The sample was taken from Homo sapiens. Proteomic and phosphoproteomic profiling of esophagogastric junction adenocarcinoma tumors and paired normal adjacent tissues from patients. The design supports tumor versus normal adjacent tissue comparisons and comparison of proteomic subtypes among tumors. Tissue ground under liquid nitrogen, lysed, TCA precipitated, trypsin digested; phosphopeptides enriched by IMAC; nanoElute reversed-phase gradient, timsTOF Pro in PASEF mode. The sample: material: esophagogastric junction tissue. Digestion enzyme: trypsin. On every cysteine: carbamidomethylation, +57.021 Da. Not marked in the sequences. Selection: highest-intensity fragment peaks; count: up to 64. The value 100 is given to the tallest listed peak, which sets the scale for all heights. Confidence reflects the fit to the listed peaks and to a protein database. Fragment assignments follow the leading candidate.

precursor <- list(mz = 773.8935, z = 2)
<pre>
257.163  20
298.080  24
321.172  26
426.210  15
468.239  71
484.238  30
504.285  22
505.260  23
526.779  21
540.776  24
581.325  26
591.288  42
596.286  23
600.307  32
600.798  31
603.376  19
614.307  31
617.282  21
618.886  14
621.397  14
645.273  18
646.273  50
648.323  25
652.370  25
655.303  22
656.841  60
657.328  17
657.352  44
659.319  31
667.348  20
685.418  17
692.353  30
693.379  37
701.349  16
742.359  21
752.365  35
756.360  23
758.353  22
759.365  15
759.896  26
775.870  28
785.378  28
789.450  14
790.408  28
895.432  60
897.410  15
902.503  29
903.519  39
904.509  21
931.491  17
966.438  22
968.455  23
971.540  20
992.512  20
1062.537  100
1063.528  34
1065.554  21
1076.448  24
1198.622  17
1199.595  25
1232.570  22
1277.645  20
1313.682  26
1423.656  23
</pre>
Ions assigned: 321.172 -> y3 +SSK | 468.239 -> y4 +F | 581.325 -> y5 +I | 652.370 -> y6 +A | 902.503 -> y8 +IH | 1062.537 -> y9 +C | 1199.595 -> y10 +H | 600.307 -> y10 2+ | 656.841 -> y11 2+ +I | 692.353 -> y12 2+ +A | 645.273 -> b5 | 758.353 -> b6 +I | 895.432 -> b7 +H | 966.438 -> b8 +A | 657.328 -> b11 2+ +IFS | 591.288 -> y10-H2O 2+ | 648.323 -> b11-H2O 2+ | 617.282 -> a5
Peptide call: YAIHCIHAIFSSK
Match probability: 0.99
Calculated monoisotopic mass: 1545.7762 Da; Matched intensity: 37%; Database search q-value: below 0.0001; Taxon: Homo sapiens; Precursor neutral mass: 1545.772 Da; Stretches of unproven order: S12-K13